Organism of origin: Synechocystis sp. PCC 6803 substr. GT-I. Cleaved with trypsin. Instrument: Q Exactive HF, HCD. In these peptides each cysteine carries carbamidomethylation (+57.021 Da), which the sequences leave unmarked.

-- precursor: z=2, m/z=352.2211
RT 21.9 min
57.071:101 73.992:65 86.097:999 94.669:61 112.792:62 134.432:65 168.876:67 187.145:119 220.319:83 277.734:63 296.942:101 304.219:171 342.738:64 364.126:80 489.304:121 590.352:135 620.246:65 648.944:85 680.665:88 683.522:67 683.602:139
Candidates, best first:
  ITGLTAK - 90%
Modifications: none
Formula: C31H58N8O10
Error: +0.1 ppm
Matched intensity: 49%
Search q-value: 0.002
Protein match: Small ribosomal subunit protein bS18 (rpsR, P48946)
Protein positions: 40-46
Species: Synechocystis sp.
Matched peaks: {"86.10": "immonium L/I", "187.15": "a2", "489.30": "y5", "590.35": "y6"}